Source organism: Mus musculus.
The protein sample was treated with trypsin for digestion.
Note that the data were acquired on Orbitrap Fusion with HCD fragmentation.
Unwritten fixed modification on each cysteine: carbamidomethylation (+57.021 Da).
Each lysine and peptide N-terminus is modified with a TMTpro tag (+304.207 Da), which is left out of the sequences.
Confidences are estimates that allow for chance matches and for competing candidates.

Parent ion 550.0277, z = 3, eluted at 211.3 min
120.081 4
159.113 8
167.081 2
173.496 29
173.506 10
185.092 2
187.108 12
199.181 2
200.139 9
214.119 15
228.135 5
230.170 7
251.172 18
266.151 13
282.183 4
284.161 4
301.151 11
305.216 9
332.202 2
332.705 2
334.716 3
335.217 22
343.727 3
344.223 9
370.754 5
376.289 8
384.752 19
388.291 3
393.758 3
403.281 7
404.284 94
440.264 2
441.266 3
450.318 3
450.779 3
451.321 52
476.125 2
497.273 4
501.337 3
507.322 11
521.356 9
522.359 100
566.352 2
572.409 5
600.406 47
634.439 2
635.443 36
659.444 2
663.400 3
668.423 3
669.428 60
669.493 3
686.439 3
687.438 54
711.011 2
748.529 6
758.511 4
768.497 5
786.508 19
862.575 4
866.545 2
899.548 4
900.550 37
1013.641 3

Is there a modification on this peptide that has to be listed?
No modifications to list.

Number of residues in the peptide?
The peptide has 10 residues.

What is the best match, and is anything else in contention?
VPVSVNLLAK 99%

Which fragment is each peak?
522.359 is y_2, 404.284 is b_1, 669.428 is b_4-18, 687.438 is b_4, 451.321 is y_1, 600.406 is b_3, 900.550 is b_6, 635.443 is y_3, 786.508 is b_5, 214.119 is internal VN, 266.151 is internal PVS-18, 187.108 is internal VS, 301.151 is internal SVN, 305.216 is cleaved tag, 200.139 is internal NL-28, 376.289 is a_1, 159.113 is internal VS-28, 748.529 is y_4, 572.409 is a_3, 768.497 is b_5-18, 228.135 is internal NL, 497.273 is internal PVSVN, 758.511 is a_5, 284.161 is internal PVS, 862.575 is y_5, 1013.641 is b_7, 501.337 is b_2, 659.444 is a_4

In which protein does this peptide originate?
Ribosomal L1 domain-containing protein 1 (Rsl1d1, Q8BVY0), residues 178 to 187.